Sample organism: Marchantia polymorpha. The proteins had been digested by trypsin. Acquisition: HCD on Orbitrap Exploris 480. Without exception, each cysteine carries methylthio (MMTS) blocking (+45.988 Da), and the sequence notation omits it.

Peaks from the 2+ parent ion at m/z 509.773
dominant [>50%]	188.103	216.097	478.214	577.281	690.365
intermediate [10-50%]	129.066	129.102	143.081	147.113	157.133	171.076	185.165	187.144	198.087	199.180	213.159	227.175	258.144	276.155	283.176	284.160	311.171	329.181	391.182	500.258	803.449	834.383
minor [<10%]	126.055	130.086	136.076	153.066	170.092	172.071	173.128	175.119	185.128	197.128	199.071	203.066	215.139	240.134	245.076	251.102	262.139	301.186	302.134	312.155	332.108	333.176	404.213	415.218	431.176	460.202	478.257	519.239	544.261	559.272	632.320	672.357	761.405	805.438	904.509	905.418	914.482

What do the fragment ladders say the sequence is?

Taking the precursor at m/z 509.773 with its charge of 2+, we get a neutral mass of 1017.531 Da.

y series | from C-terminus | start H2O + H+ (19.018):
y1 147.113: +128.095 = K
y2 276.155: +129.042 = E
y3 391.182: +115.027 = D
y4 478.214: +87.032 = S
y5 577.281: +99.067 = V
y6 690.365: +113.084 = L/I
y7 803.449: +113.084 = L/I
Spacing between the final y ion and MH+: 215.09 = a gap that may be N + T, or Q + S (this step gives no order)

b fragments, read from the N-terminus, starting with one proton (1.007):
b2 216.097: +215.090 = a gap that may be N + T, or Q + S (this step gives no order)
b3 329.181: +113.084 = L/I

The steps fix [gap 215.090]LLVSDEK, where a mass stands for residues that they leave open. Mass does not tell L from I, so L stands for either.

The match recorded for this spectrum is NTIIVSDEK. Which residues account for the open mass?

- NT: calculated 215.091, observed 215.090
The peptide's calculated mass is 1017.534 Da.

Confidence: confident, 99%
Peaks accounted for:
147.113	y1 +K
276.155	y2 +E
391.182	y3 +D
478.214	y4 +S
577.281	y5 +V
690.365	y6 +I
803.449	y7 +I
216.097	b2 +NT
329.181	b3 +I
129.102	y1-H2O
130.086	y1-NH3
258.144	y2-H2O
460.202	y4-H2O
559.272	y5-H2O
672.357	y6-H2O
198.087	b2-H2O
199.071	b2-NH3
311.171	b3-H2O
312.155	b3-NH3
188.103	a2
301.186	a3
185.165	int IV-CO
187.144	int TI-CO
197.128	int TI-H2O
199.180	int II-CO
203.066	int SD
213.159	int IV
215.139	int TI
227.175	int II
245.076	int DE
302.134	int VSD
332.108	int SDE
415.218	int IVSD
431.176	int VSDE